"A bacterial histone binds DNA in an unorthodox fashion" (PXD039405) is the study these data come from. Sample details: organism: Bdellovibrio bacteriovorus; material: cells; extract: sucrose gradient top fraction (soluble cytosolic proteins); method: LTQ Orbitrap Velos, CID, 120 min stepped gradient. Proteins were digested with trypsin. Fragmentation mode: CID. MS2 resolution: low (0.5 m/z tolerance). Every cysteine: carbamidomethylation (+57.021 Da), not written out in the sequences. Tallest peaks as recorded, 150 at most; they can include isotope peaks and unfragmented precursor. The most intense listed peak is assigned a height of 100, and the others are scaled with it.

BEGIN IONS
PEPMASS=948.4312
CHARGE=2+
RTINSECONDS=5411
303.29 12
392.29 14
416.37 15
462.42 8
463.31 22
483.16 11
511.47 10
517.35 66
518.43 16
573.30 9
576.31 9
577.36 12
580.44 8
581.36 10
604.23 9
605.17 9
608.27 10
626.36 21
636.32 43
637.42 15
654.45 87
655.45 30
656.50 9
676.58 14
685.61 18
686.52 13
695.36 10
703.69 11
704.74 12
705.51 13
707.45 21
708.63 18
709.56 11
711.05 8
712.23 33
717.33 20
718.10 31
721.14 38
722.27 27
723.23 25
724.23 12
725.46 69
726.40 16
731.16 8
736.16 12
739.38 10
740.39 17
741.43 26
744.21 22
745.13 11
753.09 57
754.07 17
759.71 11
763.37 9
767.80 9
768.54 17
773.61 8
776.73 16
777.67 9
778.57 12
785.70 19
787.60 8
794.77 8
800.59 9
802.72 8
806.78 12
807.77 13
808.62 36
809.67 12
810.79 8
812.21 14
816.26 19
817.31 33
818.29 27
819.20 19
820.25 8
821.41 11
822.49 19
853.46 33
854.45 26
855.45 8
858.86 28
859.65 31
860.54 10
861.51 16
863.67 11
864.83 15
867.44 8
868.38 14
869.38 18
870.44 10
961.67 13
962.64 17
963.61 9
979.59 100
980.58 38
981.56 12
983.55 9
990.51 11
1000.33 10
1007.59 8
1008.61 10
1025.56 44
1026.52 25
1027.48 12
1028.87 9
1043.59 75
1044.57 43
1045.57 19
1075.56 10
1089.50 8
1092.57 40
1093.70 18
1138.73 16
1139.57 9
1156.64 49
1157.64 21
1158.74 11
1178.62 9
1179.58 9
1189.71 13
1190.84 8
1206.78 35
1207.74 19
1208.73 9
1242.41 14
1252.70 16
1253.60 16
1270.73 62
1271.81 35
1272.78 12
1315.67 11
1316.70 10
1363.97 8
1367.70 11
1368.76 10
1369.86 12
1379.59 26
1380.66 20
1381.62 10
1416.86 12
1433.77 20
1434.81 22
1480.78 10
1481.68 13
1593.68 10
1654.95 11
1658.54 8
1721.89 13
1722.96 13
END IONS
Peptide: DFEAYNLM(ox)GNAHTLQR
Probability: 90%
Formula: C81H122N24O27S | Matched intensity: 35% | Cleavages seen: 12 of 15 | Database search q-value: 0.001 | Protein match: Probable O-linked GlcNAc transferase (Bd3840, Q6MGT2) | Protein positions: 205-220 | Organism: Bdellovibrio bacteriovorus | Stretches of unproven order: D1-F2, M8-N10
Fragment assignments:
303.29,y2
392.29,b3
416.37,y3
463.31,b4
517.35,y4
518.43,y4 isotope
608.27,b5-H2O
626.36,b5
654.45,y5
655.45,y5 isotope
707.45,y6-H2O
725.46,y6
726.40,y6 isotope
740.39,b6
753.09,y13²⁺
817.31,y14²⁺
822.49,y7-NH3
853.46,b7
1043.59,y9
1044.57,y9 isotope
1156.64,y10
1157.64,y10 isotope
1252.70,y11-H2O
1270.73,y11
1271.81,y11 isotope
1379.59,b12
1380.66,b12 isotope
1433.77,y12
1434.81,y12 isotope
1480.78,b13
1593.68,b14
1721.89,b15
1722.96,b15 isotope